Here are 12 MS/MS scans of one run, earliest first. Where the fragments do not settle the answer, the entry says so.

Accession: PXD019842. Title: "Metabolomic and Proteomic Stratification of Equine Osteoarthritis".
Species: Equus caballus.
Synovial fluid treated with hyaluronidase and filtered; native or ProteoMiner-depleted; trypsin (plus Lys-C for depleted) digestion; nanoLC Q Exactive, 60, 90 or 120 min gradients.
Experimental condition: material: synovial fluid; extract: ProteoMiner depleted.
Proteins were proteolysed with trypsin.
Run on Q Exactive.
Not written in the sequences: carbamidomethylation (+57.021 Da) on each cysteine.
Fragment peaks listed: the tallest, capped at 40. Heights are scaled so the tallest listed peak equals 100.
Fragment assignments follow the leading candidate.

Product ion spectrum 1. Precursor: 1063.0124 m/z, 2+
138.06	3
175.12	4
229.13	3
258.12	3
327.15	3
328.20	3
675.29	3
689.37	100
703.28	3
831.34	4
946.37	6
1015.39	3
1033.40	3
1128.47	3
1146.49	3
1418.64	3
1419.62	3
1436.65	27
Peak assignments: 175.12 -> y_1 +R; 689.37 -> y_6; 1436.65 -> b_14; 1418.64 -> b_14-H2O; 1419.62 -> b_14-NH3
Sequences that fit:
1) NYTGESQTERAAAGAAFPQR (60%)
2) none of these (40%)

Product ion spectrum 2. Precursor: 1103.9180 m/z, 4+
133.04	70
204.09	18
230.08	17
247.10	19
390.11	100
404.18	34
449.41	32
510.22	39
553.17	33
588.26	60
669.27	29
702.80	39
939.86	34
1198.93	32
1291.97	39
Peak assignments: 404.18 -> y_6^2+; 510.22 -> y_8^2+ +PD; 588.26 -> y_10^2+ +GV; 702.80 -> y_12^2+ +ND; 939.86 -> y_16^2+; 1198.93 -> y_21^2+; 230.08 -> b_2 +DN; 390.11 -> b_3 +C; 669.27 -> b_6-H2O; 133.04 -> C(cam) immonium
Sequences that fit:
1) DNCPTVPNSAQQDSDSDGQGDACDEDDDNDGVPDSRDNCR (60%)
2) none of these (40%)

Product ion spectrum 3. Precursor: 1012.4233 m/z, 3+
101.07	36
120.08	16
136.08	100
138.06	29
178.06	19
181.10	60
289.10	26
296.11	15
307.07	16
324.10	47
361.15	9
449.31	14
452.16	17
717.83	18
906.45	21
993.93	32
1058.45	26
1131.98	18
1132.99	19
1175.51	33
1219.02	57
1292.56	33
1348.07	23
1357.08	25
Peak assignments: 906.45 -> y_7; 717.83 -> y_11^2+; 993.93 -> y_15^2+; 1058.45 -> y_16^2+ +E; 1131.98 -> y_17^2+ +F; 1175.51 -> y_18^2+ +S; 1219.02 -> y_19^2+ +S; 1292.56 -> y_20^2+ +F; 324.10 -> b_2 +YC; 452.16 -> b_3 +Q; 1348.07 -> y_21-NH3^2+; 296.11 -> a_2; 289.10 -> CQ internal; 101.07 -> Q immonium; 120.08 -> F immonium; 136.08 -> Y immonium
Sequences that fit:
1) YCQFSSFEYTCQPCRDQQTLCTR (90%)
Modified residues: only the fixed ones
Cleavages seen: 9 of 22
Source protein: Dickkopf-related protein 3 (DKK3, F6WE78)

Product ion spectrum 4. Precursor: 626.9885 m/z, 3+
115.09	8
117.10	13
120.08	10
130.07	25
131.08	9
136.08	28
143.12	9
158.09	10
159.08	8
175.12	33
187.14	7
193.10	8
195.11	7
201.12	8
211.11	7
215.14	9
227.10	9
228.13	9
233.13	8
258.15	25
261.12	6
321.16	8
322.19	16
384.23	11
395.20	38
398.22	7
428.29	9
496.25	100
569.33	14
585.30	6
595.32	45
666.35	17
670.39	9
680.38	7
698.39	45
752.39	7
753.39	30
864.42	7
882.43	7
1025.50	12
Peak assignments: no assignments
Sequences that fit: unidentified

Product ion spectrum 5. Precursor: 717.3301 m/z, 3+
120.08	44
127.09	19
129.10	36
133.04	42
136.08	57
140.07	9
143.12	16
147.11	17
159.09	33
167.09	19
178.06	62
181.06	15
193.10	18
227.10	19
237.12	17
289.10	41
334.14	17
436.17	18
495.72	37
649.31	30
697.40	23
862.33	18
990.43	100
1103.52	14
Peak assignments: 147.11 -> y_1 +K; 167.09 -> y_3^2+ +GE; 649.31 -> y_5 +CR; 990.43 -> y_8 +PED; 495.72 -> y_8^2+; 1103.52 -> y_9 +L; 289.10 -> b_2 +CQ; 436.17 -> b_3 +F; 129.10 -> y_1-H2O; 133.04 -> a_1; 227.10 -> PE internal; 120.08 -> F immonium; 136.08 -> Y immonium
Sequences that fit:
1) CQFFTYSLLPEDCRGEK (90%)
Modified residues: only the fixed ones
Cleavages seen: 7 of 16
Source protein: Kallikrein B1 (KLKB1, A0A5F5PM23)

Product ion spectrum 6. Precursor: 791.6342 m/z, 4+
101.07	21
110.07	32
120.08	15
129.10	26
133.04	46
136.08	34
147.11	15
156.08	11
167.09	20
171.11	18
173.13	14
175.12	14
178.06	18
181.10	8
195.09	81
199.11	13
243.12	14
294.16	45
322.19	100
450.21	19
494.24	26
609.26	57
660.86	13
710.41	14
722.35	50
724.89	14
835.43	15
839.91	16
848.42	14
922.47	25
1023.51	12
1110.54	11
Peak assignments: no assignments
Sequences that fit: none found

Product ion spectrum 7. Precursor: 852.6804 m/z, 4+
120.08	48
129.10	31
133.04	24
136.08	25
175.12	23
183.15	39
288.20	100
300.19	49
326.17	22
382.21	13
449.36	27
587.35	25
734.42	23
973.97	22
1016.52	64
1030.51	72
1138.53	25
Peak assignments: 175.12 -> y_1 +R; 288.20 -> y_2 +I; 587.35 -> y_5 +ALD; 734.42 -> y_6 +F; 1138.53 -> y_10; 973.97 -> b_17^2+; 1030.51 -> b_18^2+ +I; 326.17 -> PID internal; 120.08 -> F immonium; 133.04 -> C(cam) immonium
Sequences that fit:
1) ETTRPFSNECLGTTRPVIPIDSSDFALDIR (60%)
2) none of these (40%)

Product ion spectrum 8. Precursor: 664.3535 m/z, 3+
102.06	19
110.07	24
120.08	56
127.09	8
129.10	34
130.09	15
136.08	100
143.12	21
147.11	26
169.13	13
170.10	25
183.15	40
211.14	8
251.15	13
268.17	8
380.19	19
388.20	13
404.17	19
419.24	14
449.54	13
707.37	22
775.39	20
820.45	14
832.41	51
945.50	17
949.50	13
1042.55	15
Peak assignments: 419.24 -> y_3 +PFR; 775.39 -> y_6 +PVC; 388.20 -> y_6^2+; 832.41 -> y_7 +G; 945.50 -> y_8 +L; 1042.55 -> y_9 +P; 251.15 -> b_2 +IH; 380.19 -> b_3 +E; 707.37 -> b_6 +VLD; 820.45 -> b_7 +L; 949.50 -> b_8 +E; 183.15 -> PL-CO internal; 211.14 -> PL internal; 268.17 -> PLG internal; 102.06 -> E immonium; 110.07 -> H immonium; 120.08 -> F immonium
Sequences that fit:
1) IHEVLDLEPLGPVCPFR (99%)
Modified residues: only the fixed ones
Cleavages seen: 9 of 16
Source protein: Decorin (DCN, O46542)

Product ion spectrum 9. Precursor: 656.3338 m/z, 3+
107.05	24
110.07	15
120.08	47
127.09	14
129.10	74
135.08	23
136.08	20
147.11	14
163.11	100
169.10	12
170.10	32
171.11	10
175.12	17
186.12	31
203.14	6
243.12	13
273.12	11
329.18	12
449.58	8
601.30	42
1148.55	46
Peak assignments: no assignments
Sequences that fit: not identified

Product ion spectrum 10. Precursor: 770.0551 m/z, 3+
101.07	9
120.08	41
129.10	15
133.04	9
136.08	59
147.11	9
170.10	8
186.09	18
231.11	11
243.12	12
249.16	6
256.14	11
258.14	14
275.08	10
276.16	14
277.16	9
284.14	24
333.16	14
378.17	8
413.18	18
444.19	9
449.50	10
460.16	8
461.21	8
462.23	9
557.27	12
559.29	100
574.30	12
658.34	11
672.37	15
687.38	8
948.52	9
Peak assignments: 147.11 -> y_1 +K; 276.16 -> y_2 +E; 462.23 -> y_3 +W; 559.29 -> y_4 +P; 672.37 -> y_5 +I; 948.52 -> y_7 +YL; 333.16 -> b_3 +QFG; 461.21 -> b_4 +Q; 574.30 -> b_5 +I; 687.38 -> b_6 +L; 129.10 -> y_1-H2O; 258.14 -> y_2-H2O; 444.19 -> b_4-NH3; 557.27 -> b_5-NH3; 101.07 -> a_1; 186.09 -> GQ internal; 249.16 -> YL-CO internal; 256.14 -> PW-CO internal; 275.08 -> NC internal; 277.16 -> YL internal; 284.14 -> PW internal; 378.17 -> DVY internal; 413.18 -> PWE internal; 460.16 -> NCNA internal; 120.08 -> F immonium; 133.04 -> C(cam) immonium; 136.08 -> Y immonium
Sequences that fit:
1) QFGQILNCNADVYLIPWEK (99%)
Modified residues: only the fixed ones
Cleavages seen: 10 of 18
Source protein: Thiol proteinase inhibitor (KNG1, A0A5F5PUE2)

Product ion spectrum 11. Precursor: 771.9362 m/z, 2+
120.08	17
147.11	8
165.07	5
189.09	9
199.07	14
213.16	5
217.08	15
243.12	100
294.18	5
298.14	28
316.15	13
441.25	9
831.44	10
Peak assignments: 147.11 -> y_1 +K; 294.18 -> y_2 +F; 441.25 -> y_3 +F; 831.44 -> y_6 +NYI; 217.08 -> b_2 +DT; 316.15 -> b_3 +V; 199.07 -> b_2-H2O; 298.14 -> b_3-H2O; 189.09 -> a_2; 213.16 -> VL internal; 120.08 -> F immonium
Sequences that fit:
1) DTVLALVNYIFFK (99%)
Modified residues: none
Cleavages seen: 6 of 12

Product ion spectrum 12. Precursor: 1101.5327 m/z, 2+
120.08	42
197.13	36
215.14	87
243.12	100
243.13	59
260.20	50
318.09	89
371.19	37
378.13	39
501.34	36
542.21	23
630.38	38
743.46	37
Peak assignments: 260.20 -> y_2 +IK; 501.34 -> y_4 +QI; 630.38 -> y_5 +E; 743.46 -> y_6 +I; 243.13 -> b_2 +EL; 542.21 -> b_5-H2O; 215.14 -> a_2; 318.09 -> SDD internal; 371.19 -> IEQ internal; 378.13 -> DDF internal; 120.08 -> F immonium
Sequences that fit:
1) ELSDDFDDYIM[+15.9949]VIEQIIK (90%)
Modified residues: oxidation on M11
Cleavages seen: 5 of 17
Source protein: Complement C3 (C3, A0A9L0RG95)